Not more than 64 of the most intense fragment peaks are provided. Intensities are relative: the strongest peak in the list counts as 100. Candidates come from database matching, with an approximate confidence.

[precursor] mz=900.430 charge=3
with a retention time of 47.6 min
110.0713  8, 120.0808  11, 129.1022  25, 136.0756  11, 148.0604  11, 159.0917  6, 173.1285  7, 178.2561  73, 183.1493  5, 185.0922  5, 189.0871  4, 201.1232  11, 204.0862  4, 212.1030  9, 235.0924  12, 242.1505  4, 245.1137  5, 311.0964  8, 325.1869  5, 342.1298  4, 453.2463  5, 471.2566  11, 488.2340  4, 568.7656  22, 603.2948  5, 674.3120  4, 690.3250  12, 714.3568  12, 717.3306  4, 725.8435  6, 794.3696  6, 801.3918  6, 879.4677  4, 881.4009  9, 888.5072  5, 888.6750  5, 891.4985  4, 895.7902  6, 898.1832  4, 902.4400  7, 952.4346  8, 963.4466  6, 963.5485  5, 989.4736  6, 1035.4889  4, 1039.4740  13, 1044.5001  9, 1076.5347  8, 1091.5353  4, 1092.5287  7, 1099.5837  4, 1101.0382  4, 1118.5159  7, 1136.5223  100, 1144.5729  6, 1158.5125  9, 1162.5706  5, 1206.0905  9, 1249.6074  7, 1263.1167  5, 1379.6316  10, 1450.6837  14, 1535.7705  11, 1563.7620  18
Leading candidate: none found
Neutral mass: 2698.268 Da

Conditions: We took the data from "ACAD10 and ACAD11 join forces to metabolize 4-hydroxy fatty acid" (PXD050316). Taxon: Homo sapiens. Recorded for this sample: material: cell lysate affinity pull-down; extract: anti-HA pull-down. Cleaved with Glu-C. Acquired on Orbitrap Fusion Lumos with HCD.